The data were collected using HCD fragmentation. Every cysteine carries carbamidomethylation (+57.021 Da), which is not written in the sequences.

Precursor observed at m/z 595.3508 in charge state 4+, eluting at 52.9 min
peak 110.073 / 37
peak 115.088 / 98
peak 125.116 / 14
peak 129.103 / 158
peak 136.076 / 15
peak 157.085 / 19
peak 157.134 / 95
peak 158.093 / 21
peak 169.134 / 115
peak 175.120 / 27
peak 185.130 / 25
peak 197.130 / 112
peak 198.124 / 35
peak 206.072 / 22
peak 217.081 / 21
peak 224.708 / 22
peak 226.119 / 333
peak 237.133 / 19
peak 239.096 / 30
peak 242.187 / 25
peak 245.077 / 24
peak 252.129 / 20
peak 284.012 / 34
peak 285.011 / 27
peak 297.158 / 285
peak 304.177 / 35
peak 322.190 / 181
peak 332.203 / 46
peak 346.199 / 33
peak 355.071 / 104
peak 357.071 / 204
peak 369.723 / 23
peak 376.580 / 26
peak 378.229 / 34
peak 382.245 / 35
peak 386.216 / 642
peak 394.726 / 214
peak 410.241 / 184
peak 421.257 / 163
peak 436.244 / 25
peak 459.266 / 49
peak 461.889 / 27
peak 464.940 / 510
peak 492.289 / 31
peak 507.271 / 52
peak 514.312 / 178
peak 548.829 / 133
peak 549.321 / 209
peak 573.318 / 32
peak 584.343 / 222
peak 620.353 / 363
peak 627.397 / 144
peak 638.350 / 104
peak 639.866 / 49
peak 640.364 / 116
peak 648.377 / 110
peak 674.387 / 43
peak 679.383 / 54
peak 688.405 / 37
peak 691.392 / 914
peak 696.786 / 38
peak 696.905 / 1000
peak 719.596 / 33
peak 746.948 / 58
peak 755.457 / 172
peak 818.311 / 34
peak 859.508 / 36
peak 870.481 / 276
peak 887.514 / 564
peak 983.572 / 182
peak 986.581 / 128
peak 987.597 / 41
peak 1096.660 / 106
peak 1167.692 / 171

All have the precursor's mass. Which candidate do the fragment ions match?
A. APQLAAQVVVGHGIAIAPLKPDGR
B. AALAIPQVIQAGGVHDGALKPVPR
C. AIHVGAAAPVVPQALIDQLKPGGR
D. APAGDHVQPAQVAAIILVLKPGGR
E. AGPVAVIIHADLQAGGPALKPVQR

Option C. b and y ions that find a matching peak: 3 for A, 1 for B, 26 for C, 5 for D and 3 for E.

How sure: 0.99
Annotation: 110.073 = imm. H; 157.134 = a2; 158.093 = y1-17; 169.134 = internal PV-28; 175.120 = y1; 185.130 = b2; 197.130 = internal PV; 198.124 = internal PQ-28; 226.119 = internal PQ; 242.187 = internal LK; 297.158 = internal PQA; 304.177 = b3-18; 322.190 = b3; 346.199 = b8(2+); 369.723 = y7-17(2+); 378.229 = y7(2+); 386.216 = y4; 394.726 = b9(2+); 410.241 = internal PQAL; 421.257 = b4; 464.940 = y13(3+); 492.289 = y9(2+); 514.312 = y5; 548.829 = y10(2+); 549.321 = b6; 584.343 = y11(2+); 620.353 = b7; 627.397 = y6; 638.350 = internal PQALID; 639.866 = y12-17(2+); 648.377 = y12(2+); 691.392 = b8; 696.905 = y13(2+); 755.457 = y7; 870.481 = y8; 887.514 = b10; 983.572 = y9; 986.581 = b11; 1096.660 = y10; 1167.692 = y11